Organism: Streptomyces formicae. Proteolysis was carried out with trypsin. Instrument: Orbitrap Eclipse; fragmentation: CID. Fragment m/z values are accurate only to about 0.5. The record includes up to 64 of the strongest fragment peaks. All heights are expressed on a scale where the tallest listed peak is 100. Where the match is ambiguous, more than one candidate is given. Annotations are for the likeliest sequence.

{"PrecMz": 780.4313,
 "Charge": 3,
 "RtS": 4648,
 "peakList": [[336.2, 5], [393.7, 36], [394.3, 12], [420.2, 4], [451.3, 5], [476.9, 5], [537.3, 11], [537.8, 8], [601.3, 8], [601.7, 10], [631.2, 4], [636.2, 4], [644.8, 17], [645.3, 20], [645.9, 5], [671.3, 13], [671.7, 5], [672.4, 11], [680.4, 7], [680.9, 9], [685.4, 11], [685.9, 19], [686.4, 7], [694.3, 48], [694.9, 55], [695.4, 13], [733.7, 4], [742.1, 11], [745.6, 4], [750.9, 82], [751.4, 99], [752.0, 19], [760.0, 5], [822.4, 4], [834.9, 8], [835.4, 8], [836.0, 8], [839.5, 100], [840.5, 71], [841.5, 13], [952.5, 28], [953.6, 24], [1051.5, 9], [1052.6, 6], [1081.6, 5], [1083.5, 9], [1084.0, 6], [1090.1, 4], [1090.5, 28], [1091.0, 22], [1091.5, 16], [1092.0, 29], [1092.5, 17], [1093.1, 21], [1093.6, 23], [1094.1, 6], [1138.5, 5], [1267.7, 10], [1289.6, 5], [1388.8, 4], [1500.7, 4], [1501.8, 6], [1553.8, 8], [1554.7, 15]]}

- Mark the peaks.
  671.3: y5+; 839.5: y7+ +PA; 420.2: y7++; 952.5: y8+ +L; 476.9: y8++; 1051.5: y9+ +V; 1138.5: y10+ +S; 1553.8: y14+; 393.7: b4++; 537.3: b7++ +GTE; 601.7: b8++ +Q; 645.3: b9++ +S; 694.3: b10++ +V; 1500.7: b11+ +L; 750.9: b11++; 1083.5: b17++; 822.4: y7-NH3+; 685.4: b10-H2O++; 742.1: b11-H2O++ or y6+; 834.9: y15++ or b13++; 1052.6: y9+ 13C

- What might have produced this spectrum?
  (+304.21)-RLPDGTEQSVLPAPWNVR
Match probability: 99%
Not ruled out: -

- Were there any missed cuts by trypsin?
  1 missed: after R1.

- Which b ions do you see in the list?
  b4, b7, b8, b9, b10, b11 and b17.

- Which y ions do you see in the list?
  y5, y7, y8, y9, y10 and y14.